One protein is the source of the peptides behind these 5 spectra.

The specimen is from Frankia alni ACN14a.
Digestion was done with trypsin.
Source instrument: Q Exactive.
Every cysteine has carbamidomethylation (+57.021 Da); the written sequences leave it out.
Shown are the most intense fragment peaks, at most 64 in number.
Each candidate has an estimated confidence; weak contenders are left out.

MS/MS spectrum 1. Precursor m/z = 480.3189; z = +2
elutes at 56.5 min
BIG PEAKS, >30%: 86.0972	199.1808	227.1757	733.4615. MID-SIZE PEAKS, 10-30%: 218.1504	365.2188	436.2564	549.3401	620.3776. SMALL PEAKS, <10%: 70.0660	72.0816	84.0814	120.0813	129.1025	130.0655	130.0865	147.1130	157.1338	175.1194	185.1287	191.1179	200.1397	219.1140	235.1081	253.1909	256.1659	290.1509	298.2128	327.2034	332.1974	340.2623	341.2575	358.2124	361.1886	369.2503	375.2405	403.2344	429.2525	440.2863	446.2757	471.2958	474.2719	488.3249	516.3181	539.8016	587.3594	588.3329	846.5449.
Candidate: LLLALAFAK
Conf.: high, 99%
Peak assignments: 147.1130 = y1+, 218.1504 = y2+, 365.2188 = y3+, 436.2564 = y4+, 549.3401 = y5+, 620.3776 = y6+, 733.4615 = y7+, 846.5449 = y8+, 227.1757 = b2+, 340.2623 = b3+, 129.1025 = y1-H2O+, 130.0865 = y1-NH3+, 200.1397 = y2-H2O+, 199.1808 = a2+, 157.1338 = LA-CO internal, 185.1287 = LA internal, 191.1179 = AF-CO internal, 219.1140 = AF internal, 256.1659 = ALA internal, 290.1509 = AFA internal, 298.2128 = LLA internal, 332.1974 = LAF internal, 369.2503 = LALA internal, 403.2344 = ALAF internal, 84.0814 = immonium K-NH3, 86.0972 = immonium L/I, 120.0813 = immonium F

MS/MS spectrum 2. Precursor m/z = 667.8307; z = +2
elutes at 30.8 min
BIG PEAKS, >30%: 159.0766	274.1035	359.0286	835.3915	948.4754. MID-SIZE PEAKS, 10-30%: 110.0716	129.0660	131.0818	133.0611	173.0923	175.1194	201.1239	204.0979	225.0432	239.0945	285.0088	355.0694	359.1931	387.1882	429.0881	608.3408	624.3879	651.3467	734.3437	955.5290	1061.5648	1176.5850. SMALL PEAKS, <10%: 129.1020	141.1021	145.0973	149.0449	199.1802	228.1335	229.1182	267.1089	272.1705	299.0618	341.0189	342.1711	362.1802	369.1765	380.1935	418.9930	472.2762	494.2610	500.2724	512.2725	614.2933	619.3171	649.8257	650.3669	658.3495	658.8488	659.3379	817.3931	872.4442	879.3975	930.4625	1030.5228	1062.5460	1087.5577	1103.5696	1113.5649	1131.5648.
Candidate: SADLLTDRGTTAGG
Conf.: high, 99%
Peak assignments: 133.0611 = y2+, 204.0979 = y3+, 619.3171 = y7+, 734.3437 = y8+, 835.3915 = y9+, 948.4754 = y10+, 1061.5648 = y11+, 1176.5850 = y12+, 159.0766 = b2+, 274.1035 = b3+, 387.1882 = b4+, 500.2724 = b5+, 872.4442 = b8+, 1030.5228 = b10+, 1131.5648 = b11+, 930.4625 = y10-H2O+, 369.1765 = b4-H2O+, 1113.5649 = b11-H2O+, 131.0818 = a2+, 359.1931 = a4+, 472.2762 = a5+, 1103.5696 = a11+, 129.0660 = AG internal, 145.0973 = TA-CO internal, 173.0923 = TA internal, 201.1239 = DL-CO internal, 229.1182 = DL internal

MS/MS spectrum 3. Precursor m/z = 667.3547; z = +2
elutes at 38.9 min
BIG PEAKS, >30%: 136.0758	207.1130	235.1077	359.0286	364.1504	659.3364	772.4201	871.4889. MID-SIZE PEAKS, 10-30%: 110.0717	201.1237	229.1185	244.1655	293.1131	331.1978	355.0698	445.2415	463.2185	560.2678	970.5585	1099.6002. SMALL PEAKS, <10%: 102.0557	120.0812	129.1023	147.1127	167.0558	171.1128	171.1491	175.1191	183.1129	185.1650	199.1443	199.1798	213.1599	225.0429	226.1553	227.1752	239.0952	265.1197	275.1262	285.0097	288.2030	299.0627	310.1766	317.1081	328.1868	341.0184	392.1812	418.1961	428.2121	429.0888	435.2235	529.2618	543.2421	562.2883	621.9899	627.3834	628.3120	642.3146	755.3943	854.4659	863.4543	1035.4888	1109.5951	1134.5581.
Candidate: AYEVVIVDNSPK
Conf.: high, 99%
Peak assignments: 147.1127 = y1+, 244.1655 = y2+, 331.1978 = y3+, 445.2415 = y4+, 560.2678 = y5+, 659.3364 = y6+, 772.4201 = y7+, 871.4889 = y8+, 970.5585 = y9+, 1099.6002 = y10+, 235.1077 = b2+, 364.1504 = b3+, 463.2185 = b4+, 562.2883 = b5+, 129.1023 = y1-H2O+, 226.1553 = y2-H2O+, 428.2121 = y4-NH3+, 543.2421 = y5-NH3+, 642.3146 = y6-NH3+, 755.3943 = y7-NH3+, 854.4659 = y8-NH3+, 207.1130 = a2+, 435.2235 = a4+, 171.1491 = VV-CO internal, 185.1650 = VI-CO internal, 199.1443 = VV internal, 201.1237 = EV-CO internal, 213.1599 = VI internal, 229.1185 = EV internal, 265.1197 = YE-CO internal, 293.1131 = YE internal, 310.1766 = EVV-H2O internal, 317.1081 = DNS internal, 328.1868 = EVV internal, 392.1812 = YEV internal, 102.0557 = immonium E, 136.0758 = immonium Y

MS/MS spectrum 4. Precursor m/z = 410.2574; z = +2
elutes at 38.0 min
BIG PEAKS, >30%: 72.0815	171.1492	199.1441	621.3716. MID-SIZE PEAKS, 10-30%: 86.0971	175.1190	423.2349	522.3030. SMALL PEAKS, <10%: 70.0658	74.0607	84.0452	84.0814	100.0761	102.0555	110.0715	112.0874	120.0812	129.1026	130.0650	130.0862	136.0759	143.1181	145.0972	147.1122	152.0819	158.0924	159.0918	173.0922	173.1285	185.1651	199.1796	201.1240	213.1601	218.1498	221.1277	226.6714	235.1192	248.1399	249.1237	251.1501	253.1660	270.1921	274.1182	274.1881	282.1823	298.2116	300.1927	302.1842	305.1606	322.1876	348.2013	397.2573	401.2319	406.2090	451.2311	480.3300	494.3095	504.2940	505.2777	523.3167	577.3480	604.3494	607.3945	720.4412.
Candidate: VVVVTFR
Conf.: high, 99%
Peak assignments: 175.1190 = y1+, 322.1876 = y2+, 423.2349 = y3+, 522.3030 = y4+, 621.3716 = y5+, 720.4412 = y6+, 199.1441 = b2+, 298.2116 = b3+, 158.0924 = y1-NH3+, 305.1606 = y2-NH3+, 406.2090 = y3-NH3+, 504.2940 = y4-H2O+, 505.2777 = y4-NH3+, 604.3494 = y5-NH3+, 302.1842 = y5-H2O++, 171.1492 = a2+, 173.1285 = VT-CO internal, 201.1240 = VT internal, 221.1277 = TF-CO internal, 249.1237 = TF internal, 282.1823 = VVT-H2O internal, 300.1927 = VVT internal, 72.0815 = immonium V, 74.0607 = immonium T, 112.0874 = immonium R-NH3, 120.0812 = immonium F

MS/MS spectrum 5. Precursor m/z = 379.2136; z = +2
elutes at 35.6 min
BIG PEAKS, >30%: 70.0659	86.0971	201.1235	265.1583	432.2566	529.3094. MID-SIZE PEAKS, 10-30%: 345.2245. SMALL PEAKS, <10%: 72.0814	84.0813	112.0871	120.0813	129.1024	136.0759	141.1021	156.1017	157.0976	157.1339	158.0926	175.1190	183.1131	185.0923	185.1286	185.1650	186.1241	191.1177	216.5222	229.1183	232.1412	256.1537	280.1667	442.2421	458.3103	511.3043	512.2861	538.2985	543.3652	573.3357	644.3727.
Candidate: DLPSLGR
Conf.: high, 98%
Peak assignments: 175.1190 = y1+, 232.1412 = y2+, 345.2245 = y3+, 432.2566 = y4+, 529.3094 = y5+, 265.1583 = y5++, 229.1183 = b2+, 158.0926 = y1-NH3+, 511.3043 = y5-H2O+, 512.2861 = y5-NH3+, 256.1537 = y5-H2O++, 201.1235 = a2+, 157.0976 = PS-CO internal, 185.0923 = PS internal, 70.0659 = immonium P, 86.0971 = immonium L/I, 112.0871 = immonium R-NH3

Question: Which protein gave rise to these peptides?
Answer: dTDP-Rha:a-D-GlcNAc-diphosphoryl polyprenol, a-3-L-rhamnosyl transferase (FRAAL1254, Q0RRA5).

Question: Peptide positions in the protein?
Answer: VVVVTFR (22-28), AYEVVIVDNSPK (47-58), DLPSLGR (146-152), LLLALAFAK (288-296), SADLLTDRGTTAGG (306-319).

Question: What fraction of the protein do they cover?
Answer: 49 of its 319 residues (15%).